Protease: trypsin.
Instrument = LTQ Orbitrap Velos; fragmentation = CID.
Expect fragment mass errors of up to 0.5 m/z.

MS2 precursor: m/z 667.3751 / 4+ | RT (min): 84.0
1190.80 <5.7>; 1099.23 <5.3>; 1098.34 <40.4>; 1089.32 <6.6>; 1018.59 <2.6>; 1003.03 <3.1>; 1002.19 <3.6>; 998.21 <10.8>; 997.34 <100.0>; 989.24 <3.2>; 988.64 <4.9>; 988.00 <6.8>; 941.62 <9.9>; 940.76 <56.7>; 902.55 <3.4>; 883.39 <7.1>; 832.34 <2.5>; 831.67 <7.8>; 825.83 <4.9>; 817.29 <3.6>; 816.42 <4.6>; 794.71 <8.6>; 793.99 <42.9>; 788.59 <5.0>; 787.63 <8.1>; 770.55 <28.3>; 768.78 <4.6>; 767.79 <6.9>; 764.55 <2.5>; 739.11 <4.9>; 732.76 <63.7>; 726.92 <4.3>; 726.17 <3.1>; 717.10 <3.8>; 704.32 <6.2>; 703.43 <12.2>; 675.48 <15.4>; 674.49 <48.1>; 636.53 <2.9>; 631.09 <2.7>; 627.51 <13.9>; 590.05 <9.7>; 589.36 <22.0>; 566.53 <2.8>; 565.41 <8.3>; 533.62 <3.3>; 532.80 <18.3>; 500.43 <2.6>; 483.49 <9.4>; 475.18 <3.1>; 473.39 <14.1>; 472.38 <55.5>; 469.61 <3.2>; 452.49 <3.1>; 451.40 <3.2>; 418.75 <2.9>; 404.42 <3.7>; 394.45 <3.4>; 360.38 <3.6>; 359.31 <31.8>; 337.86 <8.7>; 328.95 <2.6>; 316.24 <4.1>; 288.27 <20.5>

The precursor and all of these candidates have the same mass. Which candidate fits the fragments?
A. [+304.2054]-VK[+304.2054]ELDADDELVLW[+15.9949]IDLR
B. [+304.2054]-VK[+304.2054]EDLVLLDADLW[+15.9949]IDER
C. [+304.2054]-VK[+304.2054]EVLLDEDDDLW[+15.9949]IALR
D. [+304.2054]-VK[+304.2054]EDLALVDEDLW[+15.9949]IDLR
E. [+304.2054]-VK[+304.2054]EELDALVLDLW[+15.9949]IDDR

Select C ([+304.2054]-VK[+304.2054]EVLLDEDDDLW[+15.9949]IALR). Ion types: b and y; matched: 7 for A, 7 for B, 23 for C, 10 for D and 5 for E.

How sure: 90%
Fragment ions:
m/z 288.27: y2
m/z 337.86: y5++
m/z 359.31: y3
m/z 360.38: y3 13C
m/z 394.45: y6++
m/z 404.42: b1
m/z 472.38: y4
m/z 473.39: y4 13C
m/z 483.49: b3++
m/z 532.80: b4++
m/z 589.36: b5++
m/z 674.49: y5
m/z 675.48: y5 13C
m/z 703.43: b7++
m/z 770.55: y6-NH3
m/z 787.63: y6
m/z 788.59: y6 13C
m/z 902.55: y7
m/z 940.76: b11++
m/z 997.34: b12++
m/z 1098.34: b13++